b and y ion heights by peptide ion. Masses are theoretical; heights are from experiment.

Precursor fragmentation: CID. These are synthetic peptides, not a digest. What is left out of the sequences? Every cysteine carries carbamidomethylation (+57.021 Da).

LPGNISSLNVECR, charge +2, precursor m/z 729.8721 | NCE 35
211.144 1 b2
268.166 1 b3
335.150 16 y2
382.208 17 b4
395.697 1 y6++
439.213 1 y7++
464.192 16 y3
482.729 1 y8++
495.293 15 b5
539.271 1 y9++
563.261 9 y4
582.325 2 b6
596.293 1 y10++
624.804 1 y11++
669.357 3 b7
673.330 87 y12++
677.304 23 y5
782.441 2 b8
790.388 15 y6
877.420 29 y7
896.484 2 b9
964.452 100 y8
995.552 4 b10
1077.536 17 y9
1124.595 7 b11
1191.579 5 y10
1248.600 15 y11
1284.625 1 b12
1345.653 1 y12

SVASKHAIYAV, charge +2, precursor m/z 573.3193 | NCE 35
187.108 11 b2
189.123 4 y2
237.140 1 b5++
258.145 5 b3
305.669 1 b6++
337.187 1 y6++
341.188 1 b7++
345.177 3 b4
352.187 13 y3
397.730 4 b8++
401.235 1 y7++
444.751 5 y8++
465.271 21 y4
473.272 2 b5
479.261 38 b9++
480.269 51 y9++
514.780 100 b10++
529.803 2 y10++
536.308 2 y5
610.331 1 b6
673.367 6 y6
681.368 10 b7
794.452 52 b8
801.462 4 y7
888.494 7 y8
957.515 13 b9
959.531 19 y9
1028.552 2 b10

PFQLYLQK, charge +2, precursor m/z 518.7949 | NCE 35
147.113 1 y1
245.128 29 b2
275.171 5 y2
276.163 3 y4++
373.187 38 b3
388.255 19 y3
396.734 1 y6++
470.269 6 y7++
486.271 18 b4
551.319 33 y4
649.334 17 b5
664.403 50 y5
762.419 11 b6
792.461 100 y6
890.477 17 b7
939.530 26 y7

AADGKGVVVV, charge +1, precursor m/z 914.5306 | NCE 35
258.108 1 b3
315.130 2 b4
415.292 1 y4
443.225 8 b5
472.313 1 y5
500.246 4 b6
599.315 33 b7
600.408 3 y6
657.429 15 y7
698.383 67 b8
772.456 3 y8
797.452 100 b9
843.493 1 y9

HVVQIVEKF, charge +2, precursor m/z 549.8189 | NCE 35
166.086 3 y1
232.634 1 b4++
237.135 46 b2
289.176 1 b5++
294.181 20 y2
318.192 16 y5++
336.203 8 b3
338.711 2 b6++
382.221 1 y6++
403.232 1 b7++
423.224 14 y3
431.755 1 y7++
464.262 12 b4
467.279 4 b8++
481.289 1 y8++
522.292 11 y4
577.346 37 b5
635.376 6 y5
676.414 67 b6
763.435 11 y6
805.457 94 b7
862.503 100 y7
933.552 11 b8
961.572 18 y8

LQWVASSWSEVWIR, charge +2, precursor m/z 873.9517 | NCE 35
288.203 11 y2
428.229 26 b3
474.282 72 y3
488.256 1 y7++
527.298 19 b4
573.351 33 y4
575.288 1 y9++
598.335 20 b5
685.367 13 b6
702.393 23 y5
753.380 54 y12++
772.399 14 b7
789.425 70 y6
817.410 6 y13++
958.478 20 b8
975.505 55 y7
1045.510 9 b9
1062.537 52 y8
1149.569 90 y9
1174.553 16 b10
1220.606 100 y10
1273.621 41 b11
1319.674 33 y11
1459.700 13 b12
1505.754 40 y12
1572.785 13 b13

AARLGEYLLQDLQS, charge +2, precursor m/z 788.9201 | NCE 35
234.108 3 y2
299.183 3 b3
347.193 2 y3
381.201 1 b7++
412.267 2 b4
437.743 1 b8++
462.219 5 y4
469.288 2 b5
494.285 1 b9++
558.314 3 b10++
590.278 14 y5
598.331 18 b6
615.828 35 b11++
672.370 36 b12++
703.362 17 y6
717.883 3 y12++
736.399 100 b13++
753.402 1 y13++
761.394 13 b7
816.446 5 y7
874.478 32 b8
979.509 6 y8
987.562 40 b9
1108.552 1 y9
1115.621 36 b10
1165.573 1 y10
1230.648 13 b11
1278.658 3 y11
1343.732 31 b12
1434.759 1 y12

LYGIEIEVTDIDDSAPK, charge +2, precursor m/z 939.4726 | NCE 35
277.155 3 b2
315.203 3 y3
334.176 8 b3
402.235 8 y4
447.260 7 b4
481.227 1 y9++
517.262 9 y5
576.303 17 b5
595.283 1 y11++
632.289 29 y6
651.825 1 y12++
689.387 29 b6
716.346 2 y13++
745.373 22 y7
772.888 2 y14++
801.399 7 y15++
818.429 25 b7
860.400 58 y8
882.931 8 y16++
917.498 47 b8
961.447 100 y9
1018.546 14 b9
1060.516 71 y10
1133.573 14 b10
1189.558 100 y11
1246.656 13 b11
1302.642 49 y12
1431.685 61 y13
1476.710 8 b13
1544.769 2 y14
1563.742 6 b14
1601.791 7 y15
1634.780 12 b15